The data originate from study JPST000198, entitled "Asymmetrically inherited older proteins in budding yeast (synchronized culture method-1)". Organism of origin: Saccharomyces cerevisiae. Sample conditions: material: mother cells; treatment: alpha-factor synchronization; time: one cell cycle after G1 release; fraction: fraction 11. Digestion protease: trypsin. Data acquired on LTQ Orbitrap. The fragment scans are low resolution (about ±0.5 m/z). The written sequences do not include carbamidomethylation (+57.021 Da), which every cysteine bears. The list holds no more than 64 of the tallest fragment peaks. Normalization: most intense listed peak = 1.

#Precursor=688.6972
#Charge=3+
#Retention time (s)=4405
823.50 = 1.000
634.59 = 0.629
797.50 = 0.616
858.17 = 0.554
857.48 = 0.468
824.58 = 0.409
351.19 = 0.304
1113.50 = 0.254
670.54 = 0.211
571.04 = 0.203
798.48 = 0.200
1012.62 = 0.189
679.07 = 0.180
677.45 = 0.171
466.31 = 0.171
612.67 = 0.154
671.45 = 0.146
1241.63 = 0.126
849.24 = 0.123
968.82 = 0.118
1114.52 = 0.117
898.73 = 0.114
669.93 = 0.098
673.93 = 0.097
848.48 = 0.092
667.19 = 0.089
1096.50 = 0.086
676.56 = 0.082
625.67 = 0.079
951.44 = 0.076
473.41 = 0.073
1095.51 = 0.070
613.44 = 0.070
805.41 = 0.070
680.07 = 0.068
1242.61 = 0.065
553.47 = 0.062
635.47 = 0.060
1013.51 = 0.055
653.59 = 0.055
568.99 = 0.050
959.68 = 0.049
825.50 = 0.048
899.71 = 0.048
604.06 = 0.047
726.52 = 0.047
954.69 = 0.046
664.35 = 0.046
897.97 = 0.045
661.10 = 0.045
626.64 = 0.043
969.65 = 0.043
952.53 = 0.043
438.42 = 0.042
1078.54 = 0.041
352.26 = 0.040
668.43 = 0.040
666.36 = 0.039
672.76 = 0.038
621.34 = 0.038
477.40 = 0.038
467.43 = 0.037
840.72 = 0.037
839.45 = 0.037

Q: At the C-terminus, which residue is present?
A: Lysine (K)

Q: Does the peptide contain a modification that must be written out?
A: Modifications to report: none.

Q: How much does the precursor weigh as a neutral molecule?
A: The m/z less the proton mass (1.00728), all multiplied by 3, is 2063.070 Da.

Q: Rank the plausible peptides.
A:
1. RLPVSEDTNTKPLFDFGK, 99%

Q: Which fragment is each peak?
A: y3 (351.19), y3 13C (352.26), y4 or b4 (466.31), b5 (553.47), b11-H2O++ (612.67), y11++ (634.59), b6-H2O (664.35), b12++ (669.93), b7 (797.50), b7 13C (798.48), y7-H2O (805.41), y7 (823.50), y7 13C (824.58), b15-H2O++ (848.48), b15++ (857.48), y16++ (897.97), y17++ (954.69), b17++ (959.68), b9 (1012.62), b9 13C (1013.51), b10 (1113.50), b10 13C (1114.52), b11 (1241.63), b11 13C (1242.61)